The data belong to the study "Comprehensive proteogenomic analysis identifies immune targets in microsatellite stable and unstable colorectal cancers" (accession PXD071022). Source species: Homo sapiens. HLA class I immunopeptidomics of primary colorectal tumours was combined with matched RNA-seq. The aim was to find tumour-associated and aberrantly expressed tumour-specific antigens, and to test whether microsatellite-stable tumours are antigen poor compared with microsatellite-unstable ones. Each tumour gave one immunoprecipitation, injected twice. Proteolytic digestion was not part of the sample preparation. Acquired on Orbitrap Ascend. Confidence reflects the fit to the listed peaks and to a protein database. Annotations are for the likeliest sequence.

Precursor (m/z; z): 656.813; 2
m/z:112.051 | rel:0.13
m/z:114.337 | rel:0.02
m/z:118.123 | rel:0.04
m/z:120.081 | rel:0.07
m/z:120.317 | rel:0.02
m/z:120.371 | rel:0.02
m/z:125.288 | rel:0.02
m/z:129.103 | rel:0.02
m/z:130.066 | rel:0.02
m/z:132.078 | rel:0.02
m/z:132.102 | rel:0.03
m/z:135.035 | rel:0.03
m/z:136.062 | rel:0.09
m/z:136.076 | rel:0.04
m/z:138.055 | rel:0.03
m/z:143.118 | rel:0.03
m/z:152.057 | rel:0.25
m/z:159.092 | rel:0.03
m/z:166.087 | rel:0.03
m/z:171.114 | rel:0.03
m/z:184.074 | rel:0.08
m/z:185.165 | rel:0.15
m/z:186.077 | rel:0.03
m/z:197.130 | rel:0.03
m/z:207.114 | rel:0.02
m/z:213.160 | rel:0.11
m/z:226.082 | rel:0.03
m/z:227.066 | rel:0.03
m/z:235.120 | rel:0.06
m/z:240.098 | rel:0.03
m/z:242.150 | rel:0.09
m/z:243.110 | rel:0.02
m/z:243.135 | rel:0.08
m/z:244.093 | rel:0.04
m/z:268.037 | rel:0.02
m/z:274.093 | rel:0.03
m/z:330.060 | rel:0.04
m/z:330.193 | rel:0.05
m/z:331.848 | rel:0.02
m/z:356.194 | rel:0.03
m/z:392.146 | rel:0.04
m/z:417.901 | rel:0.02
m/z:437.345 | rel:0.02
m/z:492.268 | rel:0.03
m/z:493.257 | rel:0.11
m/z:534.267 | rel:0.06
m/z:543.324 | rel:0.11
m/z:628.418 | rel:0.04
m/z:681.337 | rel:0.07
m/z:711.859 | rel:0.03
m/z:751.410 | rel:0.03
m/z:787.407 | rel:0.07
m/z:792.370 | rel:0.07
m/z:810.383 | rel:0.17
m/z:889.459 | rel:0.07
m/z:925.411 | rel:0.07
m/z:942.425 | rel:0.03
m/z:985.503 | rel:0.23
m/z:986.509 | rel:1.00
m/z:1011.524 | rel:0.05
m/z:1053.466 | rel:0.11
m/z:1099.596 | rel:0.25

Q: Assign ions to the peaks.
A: 132.102 is y1 | 235.120 is b2 | 534.267 is b5 | 681.337 is b6 | 810.383 is b7 | 925.411 is b8 | 1053.466 is b9 | 242.150 is y2-H2O | 243.135 is y2-NH3 | 330.193 is b3-H2O | 792.370 is b7-H2O | 120.081 is Imm-F

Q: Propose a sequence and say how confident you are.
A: HPLGEFEDQQL
Estimated confidence: 0.99
Lower-ranked matches: -

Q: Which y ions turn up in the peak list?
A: y1.